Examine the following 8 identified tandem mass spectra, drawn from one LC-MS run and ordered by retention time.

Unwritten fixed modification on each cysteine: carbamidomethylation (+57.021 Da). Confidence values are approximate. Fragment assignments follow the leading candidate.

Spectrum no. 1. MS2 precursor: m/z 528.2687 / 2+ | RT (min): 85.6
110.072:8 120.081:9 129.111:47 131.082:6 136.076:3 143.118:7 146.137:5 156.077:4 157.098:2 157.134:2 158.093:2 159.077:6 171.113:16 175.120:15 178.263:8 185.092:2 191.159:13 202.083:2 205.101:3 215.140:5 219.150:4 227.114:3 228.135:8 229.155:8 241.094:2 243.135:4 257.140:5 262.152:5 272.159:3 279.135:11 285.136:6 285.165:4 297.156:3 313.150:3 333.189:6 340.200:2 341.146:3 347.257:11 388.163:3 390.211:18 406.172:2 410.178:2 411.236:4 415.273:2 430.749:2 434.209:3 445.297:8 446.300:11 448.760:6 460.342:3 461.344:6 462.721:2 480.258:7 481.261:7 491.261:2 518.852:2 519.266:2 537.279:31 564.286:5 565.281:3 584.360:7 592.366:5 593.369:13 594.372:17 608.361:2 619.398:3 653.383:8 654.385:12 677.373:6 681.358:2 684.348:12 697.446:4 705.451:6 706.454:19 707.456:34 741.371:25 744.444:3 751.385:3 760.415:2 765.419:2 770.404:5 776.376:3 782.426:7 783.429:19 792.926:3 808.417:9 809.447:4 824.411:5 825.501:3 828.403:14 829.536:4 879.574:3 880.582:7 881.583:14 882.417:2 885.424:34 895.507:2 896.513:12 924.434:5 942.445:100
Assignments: {"175.12": "y1 +R", "262.15": "y2 +S", "333.19": "y3 +A", "390.21": "y4 +G", "537.28": "y5 +F", "684.35": "y6 +F", "741.37": "y7 +G", "828.40": "y8 +S", "885.42": "y9 +G", "942.45": "y10 +G", "171.11": "b2 +IG", "228.14": "b3 +G", "158.09": "y1-NH3", "434.21": "y9-H2O++", "924.43": "y10-H2O", "462.72": "y10-H2O++", "297.16": "b4-H2O", "776.38": "b9-H2O", "143.12": "a2", "202.08": "internal-GGS", "120.08": "immonium F"}
Possible peptides:
- IGGSGFFGASR [very strong, 99%]
Molecular formula: C47H70N14O14
Calculated mass: 1054.5196 Da
Bond coverage: 10 of 10

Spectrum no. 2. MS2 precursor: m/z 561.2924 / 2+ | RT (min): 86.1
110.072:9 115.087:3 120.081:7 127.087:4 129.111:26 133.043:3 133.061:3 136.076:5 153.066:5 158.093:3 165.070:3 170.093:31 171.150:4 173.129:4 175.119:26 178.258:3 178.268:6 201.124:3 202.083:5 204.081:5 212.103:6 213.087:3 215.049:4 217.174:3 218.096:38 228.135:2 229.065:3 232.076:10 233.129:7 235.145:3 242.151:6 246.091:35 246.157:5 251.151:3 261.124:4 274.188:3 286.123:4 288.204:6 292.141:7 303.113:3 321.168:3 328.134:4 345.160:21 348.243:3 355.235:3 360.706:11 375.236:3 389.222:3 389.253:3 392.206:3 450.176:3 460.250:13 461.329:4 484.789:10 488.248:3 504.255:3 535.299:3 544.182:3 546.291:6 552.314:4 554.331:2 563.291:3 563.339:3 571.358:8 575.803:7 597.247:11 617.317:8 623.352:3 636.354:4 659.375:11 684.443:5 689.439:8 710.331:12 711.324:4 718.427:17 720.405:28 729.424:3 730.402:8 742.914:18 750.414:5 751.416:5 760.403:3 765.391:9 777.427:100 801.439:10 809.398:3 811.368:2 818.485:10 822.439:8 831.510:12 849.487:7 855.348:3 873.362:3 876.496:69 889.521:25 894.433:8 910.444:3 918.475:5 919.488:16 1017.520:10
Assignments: {"175.12": "y1 +R", "288.20": "y2 +L", "389.25": "y3 +T", "552.31": "y4 +Y", "623.35": "y5 +A", "720.41": "y6 +P", "360.71": "y6++", "777.43": "y7 +G", "876.50": "y8 +V", "246.09": "b2 +NM", "345.16": "b3 +V", "158.09": "y1-NH3", "760.40": "y7-NH3", "229.07": "b2-NH3", "328.13": "b3-NH3", "218.10": "a2", "546.29": "internal-PAYTL", "136.08": "immonium Y"}
Possible peptides:
- NMVGPAYTLR [very strong, 99%]
Molecular formula: C49H80N14O14S
Calculated mass: 1120.5699 Da
Bond coverage: 8 of 9

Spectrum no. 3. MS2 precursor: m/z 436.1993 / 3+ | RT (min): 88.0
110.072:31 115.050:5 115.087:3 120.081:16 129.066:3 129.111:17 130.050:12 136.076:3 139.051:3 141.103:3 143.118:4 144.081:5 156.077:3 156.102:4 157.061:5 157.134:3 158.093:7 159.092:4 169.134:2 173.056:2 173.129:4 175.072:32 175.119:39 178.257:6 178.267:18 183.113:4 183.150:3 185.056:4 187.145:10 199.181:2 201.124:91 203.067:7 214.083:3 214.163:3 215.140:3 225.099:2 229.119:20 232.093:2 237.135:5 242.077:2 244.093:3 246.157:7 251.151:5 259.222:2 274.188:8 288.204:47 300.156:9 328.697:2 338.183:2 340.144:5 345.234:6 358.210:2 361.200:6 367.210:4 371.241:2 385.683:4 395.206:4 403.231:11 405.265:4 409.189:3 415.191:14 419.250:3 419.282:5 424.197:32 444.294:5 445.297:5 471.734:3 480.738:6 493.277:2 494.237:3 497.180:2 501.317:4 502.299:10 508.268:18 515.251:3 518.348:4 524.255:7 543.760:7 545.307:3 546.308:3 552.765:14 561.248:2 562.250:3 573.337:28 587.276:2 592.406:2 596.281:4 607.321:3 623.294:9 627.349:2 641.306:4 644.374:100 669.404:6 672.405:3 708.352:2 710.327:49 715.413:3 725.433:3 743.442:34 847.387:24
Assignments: {"175.12": "y1 +R", "361.20": "y2 +W", "508.27": "y3 +F", "623.29": "y4 +D", "710.33": "y5 +S", "847.39": "y6 +H", "424.20": "y6++", "480.74": "y7++ +L", "524.26": "y8++ +S", "552.77": "y9++ +G", "596.28": "y10++ +S", "203.07": "b2 +DS", "158.09": "y1-NH3", "415.19": "y6-H2O++", "471.73": "y7-H2O++", "515.25": "y8-H2O++", "543.76": "y9-H2O++", "587.28": "y10-H2O++", "185.06": "b2-H2O", "242.08": "b3-H2O", "175.07": "a2", "232.09": "a3", "338.18": "internal-SLH", "395.21": "internal-GSLH", "110.07": "immonium H", "120.08": "immonium F", "159.09": "immonium W"}
Possible peptides:
- DSGSLHSDFWR [very strong, 99%]
Molecular formula: C57H79N17O19
Calculated mass: 1305.5738 Da
Bond coverage: 10 of 10

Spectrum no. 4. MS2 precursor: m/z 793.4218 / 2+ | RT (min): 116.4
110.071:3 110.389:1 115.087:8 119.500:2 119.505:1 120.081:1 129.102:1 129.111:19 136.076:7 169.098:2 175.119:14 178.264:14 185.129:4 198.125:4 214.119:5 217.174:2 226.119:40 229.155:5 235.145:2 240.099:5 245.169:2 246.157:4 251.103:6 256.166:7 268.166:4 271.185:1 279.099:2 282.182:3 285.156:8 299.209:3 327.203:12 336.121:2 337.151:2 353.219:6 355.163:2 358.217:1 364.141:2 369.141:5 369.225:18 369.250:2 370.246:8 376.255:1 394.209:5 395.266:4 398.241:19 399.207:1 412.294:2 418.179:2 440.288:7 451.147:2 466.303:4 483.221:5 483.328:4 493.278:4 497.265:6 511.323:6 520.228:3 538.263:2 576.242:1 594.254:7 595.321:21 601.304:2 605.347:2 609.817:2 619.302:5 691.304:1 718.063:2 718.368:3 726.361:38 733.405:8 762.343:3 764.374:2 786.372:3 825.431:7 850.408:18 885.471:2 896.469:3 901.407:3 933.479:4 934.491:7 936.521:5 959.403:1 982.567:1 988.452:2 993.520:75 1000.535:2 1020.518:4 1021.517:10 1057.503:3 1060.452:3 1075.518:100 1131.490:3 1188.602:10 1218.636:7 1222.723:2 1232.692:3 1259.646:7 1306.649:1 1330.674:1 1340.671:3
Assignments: {"175.12": "y1 +R", "850.41": "y8", "1075.52": "y10 +PQ", "538.26": "y10++", "1188.60": "y11 +L", "1259.65": "y12 +A", "1330.67": "y13 +A", "185.13": "b2 +LA", "256.17": "b3 +A", "327.20": "b4 +A", "398.24": "b5 +A", "511.32": "b6 +L", "1057.50": "y10-H2O", "299.21": "a4", "370.25": "a5", "483.33": "a6", "214.12": "internal-AAA", "282.18": "internal-ALP", "285.16": "internal-AAAA", "353.22": "internal-AALP", "120.08": "immonium F"}
Possible peptides:
- LAAAALPQPGTAFSDR [strong, 90%]
Molecular formula: C70H112N20O22
Calculated mass: 1584.8260 Da
Bond coverage: 7 of 15

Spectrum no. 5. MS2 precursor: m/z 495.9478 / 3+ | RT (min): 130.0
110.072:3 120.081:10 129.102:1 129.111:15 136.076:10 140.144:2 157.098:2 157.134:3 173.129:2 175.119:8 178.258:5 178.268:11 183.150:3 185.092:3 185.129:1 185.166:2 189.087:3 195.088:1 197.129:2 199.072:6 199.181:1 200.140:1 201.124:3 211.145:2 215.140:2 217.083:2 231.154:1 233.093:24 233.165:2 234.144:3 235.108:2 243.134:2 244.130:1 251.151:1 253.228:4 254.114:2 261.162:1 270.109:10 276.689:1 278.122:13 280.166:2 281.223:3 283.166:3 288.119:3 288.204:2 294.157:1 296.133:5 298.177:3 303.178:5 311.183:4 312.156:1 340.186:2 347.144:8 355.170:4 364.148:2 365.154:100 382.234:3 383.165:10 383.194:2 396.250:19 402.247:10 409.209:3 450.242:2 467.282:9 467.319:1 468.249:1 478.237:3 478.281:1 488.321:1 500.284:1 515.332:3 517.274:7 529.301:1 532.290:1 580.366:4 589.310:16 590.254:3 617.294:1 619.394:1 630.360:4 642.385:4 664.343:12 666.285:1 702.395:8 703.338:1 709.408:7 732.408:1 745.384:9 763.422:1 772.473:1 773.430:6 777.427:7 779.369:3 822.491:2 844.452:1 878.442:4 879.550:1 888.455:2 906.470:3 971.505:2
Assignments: {"175.12": "y1 +R", "303.18": "y2 +Q", "402.25": "y3 +V", "515.33": "y4 +L", "630.36": "y5 +D", "745.38": "y6 +D", "844.45": "y7 +V", "200.14": "b2 +AK", "529.30": "b5 +LES", "642.39": "b6 +L", "971.51": "b9 +VDD"}
Possible peptides:
- AKLESLVDDLVQR [strong, 90%]
Molecular formula: C64H112N18O22
Calculated mass: 1484.8199 Da
Bond coverage: 9 of 12

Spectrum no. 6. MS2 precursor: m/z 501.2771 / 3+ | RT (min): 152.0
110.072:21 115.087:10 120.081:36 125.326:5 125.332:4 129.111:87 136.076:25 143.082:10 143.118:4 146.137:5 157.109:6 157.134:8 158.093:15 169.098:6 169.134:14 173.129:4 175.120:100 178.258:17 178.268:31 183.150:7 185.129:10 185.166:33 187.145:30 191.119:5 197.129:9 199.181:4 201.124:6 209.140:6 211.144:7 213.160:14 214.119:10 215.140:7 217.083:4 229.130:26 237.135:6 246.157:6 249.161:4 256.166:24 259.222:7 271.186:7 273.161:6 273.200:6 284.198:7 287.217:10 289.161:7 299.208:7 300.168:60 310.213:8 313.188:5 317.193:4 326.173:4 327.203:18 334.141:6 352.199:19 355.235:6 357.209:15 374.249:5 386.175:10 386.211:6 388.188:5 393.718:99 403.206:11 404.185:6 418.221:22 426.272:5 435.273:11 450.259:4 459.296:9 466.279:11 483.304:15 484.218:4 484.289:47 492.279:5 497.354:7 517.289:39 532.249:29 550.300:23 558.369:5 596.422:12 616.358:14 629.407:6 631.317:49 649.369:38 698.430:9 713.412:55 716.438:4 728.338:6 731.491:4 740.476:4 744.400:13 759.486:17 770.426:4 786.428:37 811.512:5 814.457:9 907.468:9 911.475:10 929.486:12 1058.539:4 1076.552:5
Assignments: {"175.12": "y1 +R", "418.22": "y3 +GW", "517.29": "y4 +V", "616.36": "y5 +V", "713.41": "y6 +P", "357.21": "y6++", "814.46": "y7 +T", "929.49": "y8 +D", "1076.55": "y9 +F", "213.16": "b2 +VI", "284.20": "b3 +A", "355.24": "b4 +A", "426.27": "b5 +A", "157.11": "y1-H2O", "158.09": "y1-NH3", "300.17": "y5-NH3++", "911.48": "y8-H2O", "1058.54": "y9-H2O", "185.17": "a2", "214.12": "internal-AAA", "256.17": "internal-IAA", "327.20": "internal-IAAA", "334.14": "internal-AFD", "120.08": "immonium F"}
Possible peptides:
- VIAAAFDTPVVGWR [very strong, 99%]
Molecular formula: C71H108N18O18
Calculated mass: 1500.8089 Da
Bond coverage: 11 of 13

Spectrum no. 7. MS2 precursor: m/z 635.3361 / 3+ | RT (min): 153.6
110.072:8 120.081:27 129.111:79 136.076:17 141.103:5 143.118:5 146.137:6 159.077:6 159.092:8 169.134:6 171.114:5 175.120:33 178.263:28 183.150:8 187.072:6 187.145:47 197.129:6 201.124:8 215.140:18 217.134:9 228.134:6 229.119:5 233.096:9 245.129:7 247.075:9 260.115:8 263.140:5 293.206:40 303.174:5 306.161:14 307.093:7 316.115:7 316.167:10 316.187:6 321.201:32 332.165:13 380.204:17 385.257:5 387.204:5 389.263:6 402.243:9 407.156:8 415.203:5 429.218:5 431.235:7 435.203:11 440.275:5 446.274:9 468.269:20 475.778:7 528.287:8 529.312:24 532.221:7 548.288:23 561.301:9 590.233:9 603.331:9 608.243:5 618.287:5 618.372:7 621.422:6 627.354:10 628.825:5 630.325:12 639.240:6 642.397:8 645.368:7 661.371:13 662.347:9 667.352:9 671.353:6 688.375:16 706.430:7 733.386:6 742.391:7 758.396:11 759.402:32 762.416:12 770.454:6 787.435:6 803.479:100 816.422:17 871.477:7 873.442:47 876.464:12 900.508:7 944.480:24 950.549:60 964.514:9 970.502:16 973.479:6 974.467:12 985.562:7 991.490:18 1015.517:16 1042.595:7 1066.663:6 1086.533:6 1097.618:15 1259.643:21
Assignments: {"175.12": "y1 +R", "446.27": "y4 +TVA", "561.30": "y5 +D", "662.35": "y6 +T", "759.40": "y7 +P", "380.20": "y7++", "816.42": "y8 +G", "873.44": "y9 +G", "944.48": "y10 +A", "1015.52": "y11 +A", "1259.64": "y13 +PF", "630.33": "y13++", "215.14": "b2 +TI", "316.19": "b3 +T", "645.37": "b6 +MVV", "197.13": "b2-H2O", "429.22": "b4-H2O", "528.29": "b5-H2O", "627.35": "b6-H2O", "871.48": "b8-H2O", "187.15": "a2", "316.17": "internal-PFA", "332.17": "internal-TMV", "387.20": "internal-PFAA", "431.24": "internal-TMVV", "120.08": "immonium F"}
Possible peptides:
- TITMVVPFAAGGPTDTVAR [very strong, 99%]
Molecular formula: C84H138N22O26S
Calculated mass: 1902.9873 Da
Bond coverage: 12 of 18

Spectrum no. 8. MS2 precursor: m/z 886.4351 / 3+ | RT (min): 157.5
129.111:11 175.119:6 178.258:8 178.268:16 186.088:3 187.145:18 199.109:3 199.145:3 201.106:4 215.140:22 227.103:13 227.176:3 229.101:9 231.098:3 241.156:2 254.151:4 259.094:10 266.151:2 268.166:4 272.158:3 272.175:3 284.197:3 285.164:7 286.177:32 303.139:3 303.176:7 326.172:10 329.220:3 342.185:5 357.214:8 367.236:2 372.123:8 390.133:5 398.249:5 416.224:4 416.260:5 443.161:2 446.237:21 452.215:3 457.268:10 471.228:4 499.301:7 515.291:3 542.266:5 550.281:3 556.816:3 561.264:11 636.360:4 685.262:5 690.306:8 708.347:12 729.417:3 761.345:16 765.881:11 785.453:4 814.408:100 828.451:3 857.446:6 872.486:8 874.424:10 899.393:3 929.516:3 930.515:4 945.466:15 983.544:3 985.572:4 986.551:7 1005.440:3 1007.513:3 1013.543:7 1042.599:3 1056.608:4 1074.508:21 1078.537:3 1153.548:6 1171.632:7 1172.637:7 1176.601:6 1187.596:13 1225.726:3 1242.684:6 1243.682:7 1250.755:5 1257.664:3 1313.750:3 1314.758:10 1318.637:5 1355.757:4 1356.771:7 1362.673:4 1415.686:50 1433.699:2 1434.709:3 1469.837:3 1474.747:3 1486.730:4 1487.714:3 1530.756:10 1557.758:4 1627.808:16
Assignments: {"175.12": "y1 +R", "272.18": "y2 +P", "550.28": "y4 +FM", "857.45": "y7 +GHI", "1013.54": "y9 +GV", "1176.60": "y10 +Y", "1362.67": "y12 +GE", "1433.70": "y13 +A", "1530.76": "y14 +P", "765.88": "y14++", "1627.81": "y15 +P", "814.41": "y15++", "259.09": "b2 +EE", "390.13": "b3 +M", "1415.69": "y13-H2O", "708.35": "y13-H2O++", "372.12": "b3-H2O", "443.16": "b4-H2O", "685.26": "b7-H2O", "899.39": "b9-H2O", "231.10": "a2", "266.15": "internal-PPA", "452.22": "internal-PPAGE", "1434.71": "y13 13C"}
Possible peptides:
- EEMAGQGITLPPAGEYGVGHIFMPR [very strong, 99%]
Molecular formula: C118H181N31O35S2
Calculated mass: 2656.2778 Da
Bond coverage: 12 of 24

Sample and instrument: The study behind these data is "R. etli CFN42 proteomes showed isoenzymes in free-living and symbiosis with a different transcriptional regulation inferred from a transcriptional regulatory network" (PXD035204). Derived from Rhizobium etli CFN 42. Cells lysed in urea/CHAPS, reduced, alkylated with IAA, ethanol-precipitated, lysines chemically acetylated, trypsin-digested, SDC removed; nano-LC-MS/MS on Orbitrap, MaxQuant label-free identification. Sample conditions: strain: CFN42; material: free-living cells; setting: free-living culture; time: 6 h growth; medium: minimal medium with ammonium chloride and succinate. The peptides come from proteins digested with trypsin. These are HCD spectra acquired on LTQ.